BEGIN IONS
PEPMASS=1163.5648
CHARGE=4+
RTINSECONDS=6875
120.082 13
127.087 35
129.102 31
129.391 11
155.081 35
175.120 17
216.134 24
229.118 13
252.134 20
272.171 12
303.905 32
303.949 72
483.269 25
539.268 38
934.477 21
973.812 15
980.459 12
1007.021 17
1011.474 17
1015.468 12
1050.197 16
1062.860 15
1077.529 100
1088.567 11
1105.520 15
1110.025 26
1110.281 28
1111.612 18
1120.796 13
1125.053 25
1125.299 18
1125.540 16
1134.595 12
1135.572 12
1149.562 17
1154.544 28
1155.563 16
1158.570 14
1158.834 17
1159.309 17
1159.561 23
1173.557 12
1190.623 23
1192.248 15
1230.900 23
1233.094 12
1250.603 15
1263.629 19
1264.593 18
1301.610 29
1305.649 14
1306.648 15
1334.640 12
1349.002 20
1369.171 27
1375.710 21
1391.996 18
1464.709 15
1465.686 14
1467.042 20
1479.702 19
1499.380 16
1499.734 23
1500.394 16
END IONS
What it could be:
  SKTYGNVLVLDGVIQC(+57.02)TERDEFSYQEMIANLPLC(+57.02)SHPNPR (probable)
Molecular formula: C201H316N56O65S3 | Calculated monoisotopic mass: 4650.2305 Da | Error: -0.1 ppm | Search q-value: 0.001 | From protein: Spermidine synthase (Srm, Q64674) | Organism: Mus musculus | Measured neutral mass: 4650.230 Da | Order not shown by the fragments: S1-K2, T3-D11, G12-D20, E21-S23, Y24-E26, M27-I28, A29-N30, L33-H36, P37-N38
Peak identities: 120.082 (imm(F)); 175.120 (y1+); 216.134 (b2+); 272.171 (y2+); 483.269 (y4+); 539.268 (y9++); 980.459 (y8+); 1011.474 (b26+++); 1077.529 (y9+); 1125.053 (b20++); 1154.544 (b30+++); 1159.309 (precursor-NH3++++); 1159.561 (precursor-NH3++++ isotope); 1190.623 (b11+); 1192.248 (b31+++); 1306.648 (b23++); 1375.710 (y12+)

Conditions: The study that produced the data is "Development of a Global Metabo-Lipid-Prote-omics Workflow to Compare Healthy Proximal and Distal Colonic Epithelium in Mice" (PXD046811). Species of origin: Mus musculus. The sample: genotype: wild type; health: healthy. The digesting enzyme was trypsin. Fragmentation by HCD; spectra measured on Q Exactive HF-X.